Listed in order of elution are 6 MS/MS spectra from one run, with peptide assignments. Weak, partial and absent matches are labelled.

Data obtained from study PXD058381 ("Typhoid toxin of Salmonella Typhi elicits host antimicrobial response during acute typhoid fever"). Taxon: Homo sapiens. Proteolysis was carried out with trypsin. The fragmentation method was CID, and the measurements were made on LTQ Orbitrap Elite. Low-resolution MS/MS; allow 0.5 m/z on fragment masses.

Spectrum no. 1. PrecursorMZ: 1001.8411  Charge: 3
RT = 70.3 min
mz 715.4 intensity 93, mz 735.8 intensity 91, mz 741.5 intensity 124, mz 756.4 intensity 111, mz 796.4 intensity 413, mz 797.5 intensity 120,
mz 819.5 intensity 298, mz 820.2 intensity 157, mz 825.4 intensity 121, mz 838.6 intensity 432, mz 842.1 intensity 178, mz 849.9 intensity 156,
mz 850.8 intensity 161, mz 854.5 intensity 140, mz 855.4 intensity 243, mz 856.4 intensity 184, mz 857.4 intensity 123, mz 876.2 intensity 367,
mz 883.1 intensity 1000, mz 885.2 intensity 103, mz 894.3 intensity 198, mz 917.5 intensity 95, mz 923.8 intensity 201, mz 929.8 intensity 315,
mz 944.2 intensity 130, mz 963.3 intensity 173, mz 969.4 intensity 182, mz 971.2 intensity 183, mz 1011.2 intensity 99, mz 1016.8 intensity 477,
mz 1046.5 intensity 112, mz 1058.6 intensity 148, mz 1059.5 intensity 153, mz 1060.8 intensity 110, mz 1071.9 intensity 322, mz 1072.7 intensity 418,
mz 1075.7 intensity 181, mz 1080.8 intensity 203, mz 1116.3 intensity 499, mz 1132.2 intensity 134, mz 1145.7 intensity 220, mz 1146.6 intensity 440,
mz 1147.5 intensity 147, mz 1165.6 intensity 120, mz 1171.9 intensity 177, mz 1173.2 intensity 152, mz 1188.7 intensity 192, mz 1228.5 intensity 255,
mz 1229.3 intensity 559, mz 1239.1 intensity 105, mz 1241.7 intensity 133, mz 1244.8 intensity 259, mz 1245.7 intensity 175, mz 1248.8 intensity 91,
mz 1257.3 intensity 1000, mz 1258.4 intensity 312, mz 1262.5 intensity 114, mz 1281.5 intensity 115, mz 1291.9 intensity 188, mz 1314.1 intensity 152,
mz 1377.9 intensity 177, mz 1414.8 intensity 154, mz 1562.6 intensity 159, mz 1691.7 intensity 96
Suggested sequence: DTC(+57.02)LGPQAQAPVPADFC(+57.02)QHLPKPVTVR as its M+1 isotope (confidence 90%)
What each peak is:
mz 715.4 intensity 93 ?, mz 735.8 intensity 91 ?, mz 741.5 intensity 124 y12++, mz 756.4 intensity 111 ?, mz 796.4 intensity 413 y7, mz 797.5 intensity 120 y7 iso1,
mz 819.5 intensity 298 ?, mz 820.2 intensity 157 ?, mz 825.4 intensity 121 b8-H2O or y14-H2O++, mz 838.6 intensity 432 y23+++, mz 842.1 intensity 178 ?, mz 849.9 intensity 156 ?,
mz 850.8 intensity 161 ?, mz 854.5 intensity 140 ?, mz 855.4 intensity 243 ?, mz 856.4 intensity 184 ?, mz 857.4 intensity 123 ?, mz 876.2 intensity 367 y24+++,
mz 883.1 intensity 1000 y15++, mz 885.2 intensity 103 ?, mz 894.3 intensity 198 ?, mz 917.5 intensity 95 ?, mz 923.8 intensity 201 ?, mz 929.8 intensity 315 y25+++,
mz 944.2 intensity 130 ?, mz 963.3 intensity 173 ?, mz 969.4 intensity 182 ?, mz 971.2 intensity 183 ?, mz 1011.2 intensity 99 ?, mz 1016.8 intensity 477 y18++,
mz 1046.5 intensity 112 y9, mz 1058.6 intensity 148 ?, mz 1059.5 intensity 153 ?, mz 1060.8 intensity 110 ?, mz 1071.9 intensity 322 ?, mz 1072.7 intensity 418 ?,
mz 1075.7 intensity 181 ?, mz 1080.8 intensity 203 y19++, mz 1116.3 intensity 499 y20++, mz 1132.2 intensity 134 ?, mz 1145.7 intensity 220 ?, mz 1146.6 intensity 440 ?,
mz 1147.5 intensity 147 ?, mz 1165.6 intensity 120 ?, mz 1171.9 intensity 177 ?, mz 1173.2 intensity 152 ?, mz 1188.7 intensity 192 ?, mz 1228.5 intensity 255 y22++,
mz 1229.3 intensity 559 ?, mz 1239.1 intensity 105 ?, mz 1241.7 intensity 133 ?, mz 1244.8 intensity 259 ?, mz 1245.7 intensity 175 ?, mz 1248.8 intensity 91 ?,
mz 1257.3 intensity 1000 y23++, mz 1258.4 intensity 312 ?, mz 1262.5 intensity 114 ?, mz 1281.5 intensity 115 ?, mz 1291.9 intensity 188 ?, mz 1314.1 intensity 152 ?,
mz 1377.9 intensity 177 ?, mz 1414.8 intensity 154 b26++, mz 1562.6 intensity 159 ?, mz 1691.7 intensity 96 ?

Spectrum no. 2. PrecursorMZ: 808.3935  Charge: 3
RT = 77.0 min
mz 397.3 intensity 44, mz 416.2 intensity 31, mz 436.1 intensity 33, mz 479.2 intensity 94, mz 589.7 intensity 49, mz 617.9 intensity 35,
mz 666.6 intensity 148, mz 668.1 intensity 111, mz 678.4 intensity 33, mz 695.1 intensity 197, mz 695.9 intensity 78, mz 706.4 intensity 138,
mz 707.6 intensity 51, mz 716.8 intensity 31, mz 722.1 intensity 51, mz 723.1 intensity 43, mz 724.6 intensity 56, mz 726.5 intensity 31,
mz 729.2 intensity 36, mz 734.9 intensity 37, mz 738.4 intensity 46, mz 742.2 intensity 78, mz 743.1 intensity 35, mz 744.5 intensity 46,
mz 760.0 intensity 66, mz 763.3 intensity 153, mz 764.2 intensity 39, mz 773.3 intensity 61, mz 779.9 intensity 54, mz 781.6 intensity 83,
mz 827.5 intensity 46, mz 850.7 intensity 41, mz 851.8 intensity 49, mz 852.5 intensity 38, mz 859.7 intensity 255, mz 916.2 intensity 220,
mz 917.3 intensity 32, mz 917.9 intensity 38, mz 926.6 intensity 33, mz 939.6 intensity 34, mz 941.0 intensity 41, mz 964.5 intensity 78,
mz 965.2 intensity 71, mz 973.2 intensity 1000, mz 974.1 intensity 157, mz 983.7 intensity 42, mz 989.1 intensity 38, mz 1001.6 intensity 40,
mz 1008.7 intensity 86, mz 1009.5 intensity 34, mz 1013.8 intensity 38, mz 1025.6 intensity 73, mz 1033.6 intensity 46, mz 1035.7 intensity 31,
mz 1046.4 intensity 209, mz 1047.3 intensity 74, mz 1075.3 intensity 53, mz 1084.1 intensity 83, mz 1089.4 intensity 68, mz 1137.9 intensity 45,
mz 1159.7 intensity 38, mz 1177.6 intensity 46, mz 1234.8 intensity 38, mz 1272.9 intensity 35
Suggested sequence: KQC(+47.98)ANLQAAIADAEQRGEM(+15.99)ALK (confidence 85%)
What each peak is:
mz 397.3 intensity 44 ?, mz 416.2 intensity 31 ?, mz 436.1 intensity 33 ?, mz 479.2 intensity 94 b4, mz 589.7 intensity 49 ?, mz 617.9 intensity 35 ?,
mz 666.6 intensity 148 ?, mz 668.1 intensity 111 y12++, mz 678.4 intensity 33 ?, mz 695.1 intensity 197 ?, mz 695.9 intensity 78 ?, mz 706.4 intensity 138 b6,
mz 707.6 intensity 51 b6 iso1, mz 716.8 intensity 31 ?, mz 722.1 intensity 51 ?, mz 723.1 intensity 43 ?, mz 724.6 intensity 56 y13++, mz 726.5 intensity 31 ?,
mz 729.2 intensity 36 ?, mz 734.9 intensity 37 ?, mz 738.4 intensity 46 b14++, mz 742.2 intensity 78 ?, mz 743.1 intensity 35 ?, mz 744.5 intensity 46 ?,
mz 760.0 intensity 66 ?, mz 763.3 intensity 153 ?, mz 764.2 intensity 39 ?, mz 773.3 intensity 61 ?, mz 779.9 intensity 54 ?, mz 781.6 intensity 83 ?,
mz 827.5 intensity 46 ?, mz 850.7 intensity 41 ?, mz 851.8 intensity 49 ?, mz 852.5 intensity 38 ?, mz 859.7 intensity 255 y16++, mz 916.2 intensity 220 y17++,
mz 917.3 intensity 32 ?, mz 917.9 intensity 38 ?, mz 926.6 intensity 33 ?, mz 939.6 intensity 34 ?, mz 941.0 intensity 41 ?, mz 964.5 intensity 78 ?,
mz 965.2 intensity 71 ?, mz 973.2 intensity 1000 y18++, mz 974.1 intensity 157 ?, mz 983.7 intensity 42 ?, mz 989.1 intensity 38 ?, mz 1001.6 intensity 40 ?,
mz 1008.7 intensity 86 y19++, mz 1009.5 intensity 34 ?, mz 1013.8 intensity 38 ?, mz 1025.6 intensity 73 ?, mz 1033.6 intensity 46 ?, mz 1035.7 intensity 31 ?,
mz 1046.4 intensity 209 ?, mz 1047.3 intensity 74 ?, mz 1075.3 intensity 53 ?, mz 1084.1 intensity 83 y20++, mz 1089.4 intensity 68 b10, mz 1137.9 intensity 45 ?,
mz 1159.7 intensity 38 ?, mz 1177.6 intensity 46 ?, mz 1234.8 intensity 38 ?, mz 1272.9 intensity 35 ?

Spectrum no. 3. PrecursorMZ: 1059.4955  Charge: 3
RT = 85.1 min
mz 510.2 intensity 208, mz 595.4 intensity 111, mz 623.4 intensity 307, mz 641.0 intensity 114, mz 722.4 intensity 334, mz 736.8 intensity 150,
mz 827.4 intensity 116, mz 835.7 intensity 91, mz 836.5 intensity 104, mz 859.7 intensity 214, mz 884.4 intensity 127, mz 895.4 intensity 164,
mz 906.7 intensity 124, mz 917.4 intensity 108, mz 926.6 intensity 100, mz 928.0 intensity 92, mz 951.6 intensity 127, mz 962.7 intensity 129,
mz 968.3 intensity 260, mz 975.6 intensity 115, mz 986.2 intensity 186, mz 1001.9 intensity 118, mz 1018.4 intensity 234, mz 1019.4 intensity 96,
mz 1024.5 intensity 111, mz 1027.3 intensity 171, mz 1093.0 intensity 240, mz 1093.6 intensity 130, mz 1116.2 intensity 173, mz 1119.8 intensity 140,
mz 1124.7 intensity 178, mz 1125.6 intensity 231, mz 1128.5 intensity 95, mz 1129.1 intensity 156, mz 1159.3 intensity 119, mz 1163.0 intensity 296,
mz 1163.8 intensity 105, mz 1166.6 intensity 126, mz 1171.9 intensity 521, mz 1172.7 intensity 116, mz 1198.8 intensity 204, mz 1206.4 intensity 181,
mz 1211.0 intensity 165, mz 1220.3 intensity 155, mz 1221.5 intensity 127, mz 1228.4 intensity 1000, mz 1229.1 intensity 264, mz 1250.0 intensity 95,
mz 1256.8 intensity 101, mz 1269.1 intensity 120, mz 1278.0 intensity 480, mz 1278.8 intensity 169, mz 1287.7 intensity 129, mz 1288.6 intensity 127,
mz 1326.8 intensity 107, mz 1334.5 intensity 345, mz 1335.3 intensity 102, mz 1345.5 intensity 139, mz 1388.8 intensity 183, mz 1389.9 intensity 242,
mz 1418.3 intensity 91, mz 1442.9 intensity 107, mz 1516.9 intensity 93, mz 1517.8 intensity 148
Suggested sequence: (+27.99)-C(+57.02)SPHLVLSALTSDNHGATYAFSGTHYWR (confidence 80%) or C(+57.02)S(+27.99)PHLVLSALTSDNHGATYAFSGTHYWR (confidence 5%)
Too few site-determining ions to place the modification firmly.
What each peak is under the best match:
mz 510.2 intensity 208 b4, mz 595.4 intensity 111 a5 or b11-H2O++, mz 623.4 intensity 307 b5, mz 641.0 intensity 114 ?, mz 722.4 intensity 334 b6, mz 736.8 intensity 150 ?,
mz 827.4 intensity 116 y14++, mz 835.7 intensity 91 b7, mz 836.5 intensity 104 ?, mz 859.7 intensity 214 b16++, mz 884.4 intensity 127 ?, mz 895.4 intensity 164 ?,
mz 906.7 intensity 124 ?, mz 917.4 intensity 108 ?, mz 926.6 intensity 100 ?, mz 928.0 intensity 92 ?, mz 951.6 intensity 127 ?, mz 962.7 intensity 129 ?,
mz 968.3 intensity 260 ?, mz 975.6 intensity 115 b9-H2O, mz 986.2 intensity 186 ?, mz 1001.9 intensity 118 ?, mz 1018.4 intensity 234 ?, mz 1019.4 intensity 96 ?,
mz 1024.5 intensity 111 ?, mz 1027.3 intensity 171 b19++ or y18-H2O++, mz 1093.0 intensity 240 ?, mz 1093.6 intensity 130 ?, mz 1116.2 intensity 173 ?, mz 1119.8 intensity 140 ?,
mz 1124.7 intensity 178 y9, mz 1125.6 intensity 231 ?, mz 1128.5 intensity 95 y20++, mz 1129.1 intensity 156 ?, mz 1159.3 intensity 119 ?, mz 1163.0 intensity 296 ?,
mz 1163.8 intensity 105 ?, mz 1166.6 intensity 126 ?, mz 1171.9 intensity 521 y21++, mz 1172.7 intensity 116 ?, mz 1198.8 intensity 204 ?, mz 1206.4 intensity 181 ?,
mz 1211.0 intensity 165 ?, mz 1220.3 intensity 155 ?, mz 1221.5 intensity 127 ?, mz 1228.4 intensity 1000 y22++, mz 1229.1 intensity 264 ?, mz 1250.0 intensity 95 ?,
mz 1256.8 intensity 101 ?, mz 1269.1 intensity 120 ?, mz 1278.0 intensity 480 y23++, mz 1278.8 intensity 169 ?, mz 1287.7 intensity 129 y10, mz 1288.6 intensity 127 y10 iso1,
mz 1326.8 intensity 107 ?, mz 1334.5 intensity 345 y24++, mz 1335.3 intensity 102 ?, mz 1345.5 intensity 139 ?, mz 1388.8 intensity 183 y11, mz 1389.9 intensity 242 ?,
mz 1418.3 intensity 91 ?, mz 1442.9 intensity 107 ?, mz 1516.9 intensity 93 y13, mz 1517.8 intensity 148 ?

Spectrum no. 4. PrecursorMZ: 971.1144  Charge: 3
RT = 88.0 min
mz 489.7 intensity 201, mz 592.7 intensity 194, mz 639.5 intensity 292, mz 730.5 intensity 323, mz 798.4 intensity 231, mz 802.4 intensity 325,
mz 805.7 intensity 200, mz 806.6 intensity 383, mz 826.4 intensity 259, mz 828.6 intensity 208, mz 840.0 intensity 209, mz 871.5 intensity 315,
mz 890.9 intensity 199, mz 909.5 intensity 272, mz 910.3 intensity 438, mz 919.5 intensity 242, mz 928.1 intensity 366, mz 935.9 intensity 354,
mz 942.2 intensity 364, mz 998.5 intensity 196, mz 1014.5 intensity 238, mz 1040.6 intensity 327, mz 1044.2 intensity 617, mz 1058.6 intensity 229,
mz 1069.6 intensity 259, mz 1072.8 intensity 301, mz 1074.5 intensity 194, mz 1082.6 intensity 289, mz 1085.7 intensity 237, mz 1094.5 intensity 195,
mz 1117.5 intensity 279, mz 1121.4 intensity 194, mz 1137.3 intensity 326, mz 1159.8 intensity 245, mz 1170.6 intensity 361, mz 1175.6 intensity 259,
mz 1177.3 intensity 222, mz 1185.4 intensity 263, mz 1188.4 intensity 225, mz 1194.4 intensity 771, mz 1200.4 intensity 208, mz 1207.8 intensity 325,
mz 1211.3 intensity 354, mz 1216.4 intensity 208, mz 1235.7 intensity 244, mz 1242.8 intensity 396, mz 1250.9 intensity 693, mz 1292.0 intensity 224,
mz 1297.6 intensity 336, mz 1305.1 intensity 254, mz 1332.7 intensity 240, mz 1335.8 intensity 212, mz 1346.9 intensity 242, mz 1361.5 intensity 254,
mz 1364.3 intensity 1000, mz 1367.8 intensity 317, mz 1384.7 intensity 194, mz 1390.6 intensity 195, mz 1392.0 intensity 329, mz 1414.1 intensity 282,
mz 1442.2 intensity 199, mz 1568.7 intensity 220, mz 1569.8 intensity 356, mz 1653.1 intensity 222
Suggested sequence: SPPEISHGVVAHMSDSYQ(+0.98)YGEEVTYK (confidence 80%)
What each peak is:
mz 489.7 intensity 201 ?, mz 592.7 intensity 194 ?, mz 639.5 intensity 292 y5, mz 730.5 intensity 323 b7-H2O, mz 798.4 intensity 231 ?, mz 802.4 intensity 325 ?,
mz 805.7 intensity 200 ?, mz 806.6 intensity 383 ?, mz 826.4 intensity 259 ?, mz 828.6 intensity 208 ?, mz 840.0 intensity 209 ?, mz 871.5 intensity 315 ?,
mz 890.9 intensity 199 ?, mz 909.5 intensity 272 ?, mz 910.3 intensity 438 ?, mz 919.5 intensity 242 y15++, mz 928.1 intensity 366 ?, mz 935.9 intensity 354 ?,
mz 942.2 intensity 364 y25+++, mz 998.5 intensity 196 ?, mz 1014.5 intensity 238 ?, mz 1040.6 intensity 327 ?, mz 1044.2 intensity 617 b19++, mz 1058.6 intensity 229 ?,
mz 1069.6 intensity 259 ?, mz 1072.8 intensity 301 b20++, mz 1074.5 intensity 194 b11, mz 1082.6 intensity 289 y19++, mz 1085.7 intensity 237 ?, mz 1094.5 intensity 195 ?,
mz 1117.5 intensity 279 y9, mz 1121.4 intensity 194 ?, mz 1137.3 intensity 326 b21++, mz 1159.8 intensity 245 ?, mz 1170.6 intensity 361 ?, mz 1175.6 intensity 259 ?,
mz 1177.3 intensity 222 ?, mz 1185.4 intensity 263 ?, mz 1188.4 intensity 225 ?, mz 1194.4 intensity 771 y21++, mz 1200.4 intensity 208 ?, mz 1207.8 intensity 325 ?,
mz 1211.3 intensity 354 ?, mz 1216.4 intensity 208 ?, mz 1235.7 intensity 244 ?, mz 1242.8 intensity 396 ?, mz 1250.9 intensity 693 b23++ or y22++, mz 1292.0 intensity 224 ?,
mz 1297.6 intensity 336 ?, mz 1305.1 intensity 254 ?, mz 1332.7 intensity 240 ?, mz 1335.8 intensity 212 ?, mz 1346.9 intensity 242 ?, mz 1361.5 intensity 254 ?,
mz 1364.3 intensity 1000 y24++, mz 1367.8 intensity 317 y11, mz 1384.7 intensity 194 ?, mz 1390.6 intensity 195 ?, mz 1392.0 intensity 329 ?, mz 1414.1 intensity 282 ?,
mz 1442.2 intensity 199 ?, mz 1568.7 intensity 220 ?, mz 1569.8 intensity 356 y13, mz 1653.1 intensity 222 ?

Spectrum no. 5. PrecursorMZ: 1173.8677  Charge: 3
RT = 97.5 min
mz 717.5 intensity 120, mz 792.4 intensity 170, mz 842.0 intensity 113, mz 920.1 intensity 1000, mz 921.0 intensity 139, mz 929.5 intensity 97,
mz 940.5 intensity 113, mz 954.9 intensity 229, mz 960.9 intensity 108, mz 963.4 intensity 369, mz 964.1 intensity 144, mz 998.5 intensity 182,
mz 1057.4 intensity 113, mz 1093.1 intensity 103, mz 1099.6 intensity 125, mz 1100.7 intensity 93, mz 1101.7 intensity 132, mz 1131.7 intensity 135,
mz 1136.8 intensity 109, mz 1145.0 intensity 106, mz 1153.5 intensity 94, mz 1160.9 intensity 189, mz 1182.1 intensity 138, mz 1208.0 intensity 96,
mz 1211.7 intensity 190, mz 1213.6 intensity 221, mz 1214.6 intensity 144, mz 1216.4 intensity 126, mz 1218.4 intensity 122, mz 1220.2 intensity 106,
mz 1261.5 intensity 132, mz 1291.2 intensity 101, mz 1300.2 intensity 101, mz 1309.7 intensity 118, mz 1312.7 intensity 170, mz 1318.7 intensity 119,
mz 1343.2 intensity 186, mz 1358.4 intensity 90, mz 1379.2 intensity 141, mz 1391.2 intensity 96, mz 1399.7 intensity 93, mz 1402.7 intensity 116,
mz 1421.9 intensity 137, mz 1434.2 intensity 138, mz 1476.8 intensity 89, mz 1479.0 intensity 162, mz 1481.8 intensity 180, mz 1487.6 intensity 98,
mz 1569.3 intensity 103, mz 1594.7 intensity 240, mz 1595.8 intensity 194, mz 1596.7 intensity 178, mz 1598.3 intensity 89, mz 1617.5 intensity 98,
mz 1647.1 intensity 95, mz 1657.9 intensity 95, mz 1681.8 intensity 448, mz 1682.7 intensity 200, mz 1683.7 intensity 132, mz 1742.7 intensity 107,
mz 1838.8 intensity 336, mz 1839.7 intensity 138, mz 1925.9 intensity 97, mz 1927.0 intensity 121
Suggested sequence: NIW(+31.99)RDPALC(+57.02)C(+57.02)YLSPGDEQVNC(+57.02)FNINYLR (confidence 80%)
What each peak is:
mz 717.5 intensity 120 b5, mz 792.4 intensity 170 y6, mz 842.0 intensity 113 ?, mz 920.1 intensity 1000 y15++, mz 921.0 intensity 139 ?, mz 929.5 intensity 97 ?,
mz 940.5 intensity 113 ?, mz 954.9 intensity 229 ?, mz 960.9 intensity 108 ?, mz 963.4 intensity 369 y16++, mz 964.1 intensity 144 ?, mz 998.5 intensity 182 b8,
mz 1057.4 intensity 113 ?, mz 1093.1 intensity 103 ?, mz 1099.6 intensity 125 y8, mz 1100.7 intensity 93 y8 iso1, mz 1101.7 intensity 132 y18++, mz 1131.7 intensity 135 ?,
mz 1136.8 intensity 109 ?, mz 1145.0 intensity 106 b19-H2O++, mz 1153.5 intensity 94 ?, mz 1160.9 intensity 189 ?, mz 1182.1 intensity 138 ?, mz 1208.0 intensity 96 ?,
mz 1211.7 intensity 190 ?, mz 1213.6 intensity 221 y9, mz 1214.6 intensity 144 y9 iso1, mz 1216.4 intensity 126 ?, mz 1218.4 intensity 122 ?, mz 1220.2 intensity 106 ?,
mz 1261.5 intensity 132 y20++, mz 1291.2 intensity 101 b21++, mz 1300.2 intensity 101 ?, mz 1309.7 intensity 118 ?, mz 1312.7 intensity 170 y10, mz 1318.7 intensity 119 ?,
mz 1343.2 intensity 186 ?, mz 1358.4 intensity 90 ?, mz 1379.2 intensity 141 ?, mz 1391.2 intensity 96 ?, mz 1399.7 intensity 93 ?, mz 1402.7 intensity 116 ?,
mz 1421.9 intensity 137 b23++, mz 1434.2 intensity 138 ?, mz 1476.8 intensity 89 ?, mz 1479.0 intensity 162 ?, mz 1481.8 intensity 180 ?, mz 1487.6 intensity 98 ?,
mz 1569.3 intensity 103 ?, mz 1594.7 intensity 240 b12, mz 1595.8 intensity 194 b12 iso1, mz 1596.7 intensity 178 ?, mz 1598.3 intensity 89 ?, mz 1617.5 intensity 98 ?,
mz 1647.1 intensity 95 ?, mz 1657.9 intensity 95 ?, mz 1681.8 intensity 448 b13, mz 1682.7 intensity 200 b13 iso1, mz 1683.7 intensity 132 ?, mz 1742.7 intensity 107 ?,
mz 1838.8 intensity 336 y15, mz 1839.7 intensity 138 y15 iso1, mz 1925.9 intensity 97 y16, mz 1927.0 intensity 121 y16 iso1

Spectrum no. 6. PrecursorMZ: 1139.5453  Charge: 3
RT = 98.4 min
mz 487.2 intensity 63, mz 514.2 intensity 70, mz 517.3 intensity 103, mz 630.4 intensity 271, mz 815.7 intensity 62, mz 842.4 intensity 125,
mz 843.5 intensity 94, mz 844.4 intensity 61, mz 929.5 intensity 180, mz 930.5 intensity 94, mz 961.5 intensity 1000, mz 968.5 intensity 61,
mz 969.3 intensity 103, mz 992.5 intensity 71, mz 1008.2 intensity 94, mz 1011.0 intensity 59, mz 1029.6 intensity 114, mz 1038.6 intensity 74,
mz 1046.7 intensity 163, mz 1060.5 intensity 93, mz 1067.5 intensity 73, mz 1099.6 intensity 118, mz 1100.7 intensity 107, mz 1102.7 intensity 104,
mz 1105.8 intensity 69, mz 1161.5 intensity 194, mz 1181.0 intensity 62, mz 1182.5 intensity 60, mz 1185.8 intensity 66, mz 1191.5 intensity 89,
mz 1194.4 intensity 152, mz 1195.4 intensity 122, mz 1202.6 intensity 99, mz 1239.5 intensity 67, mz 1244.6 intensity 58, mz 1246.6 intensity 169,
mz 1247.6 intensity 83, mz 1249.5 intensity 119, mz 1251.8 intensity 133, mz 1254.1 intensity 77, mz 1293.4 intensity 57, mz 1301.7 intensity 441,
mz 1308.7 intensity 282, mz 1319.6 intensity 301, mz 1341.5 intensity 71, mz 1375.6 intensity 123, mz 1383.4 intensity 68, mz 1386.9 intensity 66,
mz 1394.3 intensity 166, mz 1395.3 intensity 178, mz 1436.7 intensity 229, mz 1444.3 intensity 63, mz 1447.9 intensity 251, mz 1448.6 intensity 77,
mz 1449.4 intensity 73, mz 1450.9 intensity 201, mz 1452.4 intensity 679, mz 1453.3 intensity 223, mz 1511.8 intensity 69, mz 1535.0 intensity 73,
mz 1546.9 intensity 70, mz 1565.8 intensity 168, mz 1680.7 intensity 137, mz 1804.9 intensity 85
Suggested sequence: FSC(+47.98)KPGFTIVGPNSVQC(+57.02)YHFGLSPDLPIC(+57.02)K (confidence 40%)
What each peak is:
mz 487.2 intensity 63 ?, mz 514.2 intensity 70 b4, mz 517.3 intensity 103 y4, mz 630.4 intensity 271 y5, mz 815.7 intensity 62 ?, mz 842.4 intensity 125 y7,
mz 843.5 intensity 94 ?, mz 844.4 intensity 61 ?, mz 929.5 intensity 180 y8, mz 930.5 intensity 94 y8 iso1, mz 961.5 intensity 1000 b26-H2O+++, mz 968.5 intensity 61 y26+++,
mz 969.3 intensity 103 ?, mz 992.5 intensity 71 ?, mz 1008.2 intensity 94 ?, mz 1011.0 intensity 59 y17++, mz 1029.6 intensity 114 b9, mz 1038.6 intensity 74 ?,
mz 1046.7 intensity 163 ?, mz 1060.5 intensity 93 ?, mz 1067.5 intensity 73 ?, mz 1099.6 intensity 118 y10, mz 1100.7 intensity 107 ?, mz 1102.7 intensity 104 ?,
mz 1105.8 intensity 69 ?, mz 1161.5 intensity 194 ?, mz 1181.0 intensity 62 ?, mz 1182.5 intensity 60 ?, mz 1185.8 intensity 66 y21-H2O++, mz 1191.5 intensity 89 ?,
mz 1194.4 intensity 152 ?, mz 1195.4 intensity 122 ?, mz 1202.6 intensity 99 ?, mz 1239.5 intensity 67 ?, mz 1244.6 intensity 58 b22++, mz 1246.6 intensity 169 y11,
mz 1247.6 intensity 83 y11 iso1, mz 1249.5 intensity 119 ?, mz 1251.8 intensity 133 ?, mz 1254.1 intensity 77 ?, mz 1293.4 intensity 57 ?, mz 1301.7 intensity 441 y23++,
mz 1308.7 intensity 282 ?, mz 1319.6 intensity 301 ?, mz 1341.5 intensity 71 ?, mz 1375.6 intensity 123 y24++, mz 1383.4 intensity 68 ?, mz 1386.9 intensity 66 ?,
mz 1394.3 intensity 166 b25++, mz 1395.3 intensity 178 ?, mz 1436.7 intensity 229 ?, mz 1444.3 intensity 63 ?, mz 1447.9 intensity 251 ?, mz 1448.6 intensity 77 ?,
mz 1449.4 intensity 73 ?, mz 1450.9 intensity 201 b26++, mz 1452.4 intensity 679 y26++, mz 1453.3 intensity 223 ?, mz 1511.8 intensity 69 ?, mz 1535.0 intensity 73 ?,
mz 1546.9 intensity 70 ?, mz 1565.8 intensity 168 ?, mz 1680.7 intensity 137 ?, mz 1804.9 intensity 85 ?